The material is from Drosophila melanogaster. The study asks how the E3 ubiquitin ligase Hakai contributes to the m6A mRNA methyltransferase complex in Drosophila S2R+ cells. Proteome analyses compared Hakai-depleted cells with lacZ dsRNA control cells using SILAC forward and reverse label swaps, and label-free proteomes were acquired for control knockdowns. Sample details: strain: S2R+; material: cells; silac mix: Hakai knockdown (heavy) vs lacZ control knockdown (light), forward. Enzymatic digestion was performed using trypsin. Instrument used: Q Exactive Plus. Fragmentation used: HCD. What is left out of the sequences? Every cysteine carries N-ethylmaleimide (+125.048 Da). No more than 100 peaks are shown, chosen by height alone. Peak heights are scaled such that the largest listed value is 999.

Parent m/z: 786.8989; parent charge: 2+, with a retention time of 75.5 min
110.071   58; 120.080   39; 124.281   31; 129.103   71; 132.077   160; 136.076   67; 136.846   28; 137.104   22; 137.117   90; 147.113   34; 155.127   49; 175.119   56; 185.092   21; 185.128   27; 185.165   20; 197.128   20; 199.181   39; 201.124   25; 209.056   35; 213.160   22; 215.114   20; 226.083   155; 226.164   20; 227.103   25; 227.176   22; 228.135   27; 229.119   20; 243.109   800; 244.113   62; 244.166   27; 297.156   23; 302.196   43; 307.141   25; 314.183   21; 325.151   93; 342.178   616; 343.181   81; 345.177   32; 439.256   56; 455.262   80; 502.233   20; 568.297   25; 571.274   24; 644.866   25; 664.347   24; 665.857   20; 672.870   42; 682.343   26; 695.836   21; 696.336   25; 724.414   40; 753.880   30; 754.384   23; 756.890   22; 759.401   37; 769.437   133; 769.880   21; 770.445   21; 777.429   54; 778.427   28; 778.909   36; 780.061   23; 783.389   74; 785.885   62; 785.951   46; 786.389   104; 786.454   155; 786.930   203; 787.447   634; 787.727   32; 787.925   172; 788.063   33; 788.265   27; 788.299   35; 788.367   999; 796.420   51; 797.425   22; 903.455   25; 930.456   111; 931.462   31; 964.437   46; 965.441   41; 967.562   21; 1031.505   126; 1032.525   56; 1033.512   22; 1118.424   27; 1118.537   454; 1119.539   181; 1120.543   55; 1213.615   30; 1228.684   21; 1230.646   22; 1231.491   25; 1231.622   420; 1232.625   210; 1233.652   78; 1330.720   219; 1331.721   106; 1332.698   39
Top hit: NQVISTFTNEHFK(+8) (secure)
Elemental formula: C64[13C]6H105N17[15N]2O22 | Calculated mass: 1571.7824 Da | Backbone bonds with an ion: 11 of 12 | Order not fixed by the main ion series: N1-Q2
Assigned peaks: 243.109 -> b_2, 342.178 -> b_3, 1118.537 -> y_9, 1231.622 -> y_10, 1232.625 -> y_10 isotope, 1119.539 -> y_9 isotope, 226.083 -> b_2-NH3, 1031.505 -> y_8, 930.456 -> y_7, 325.151 -> b_3-NH3, 137.117 -> y_1-H2O, 343.181 -> b_3 isotope, 455.262 -> b_4, 783.389 -> y_6, 244.113 -> b_2 isotope, 110.071 -> imm(H), 439.256 -> y_3, 1120.543 -> y_9 2nd isotope, 155.127 -> y_1, 302.196 -> y_2, 120.080 -> imm(F), 931.462 -> y_7 isotope, 1213.615 -> y_10-H2O, 228.135 -> internal QV, 682.343 -> y_5, 568.297 -> y_4, 201.124 -> internal IS, 213.160 -> internal VI, 314.183 -> a_3, 185.165 -> internal VI-CO, 215.114 -> a_2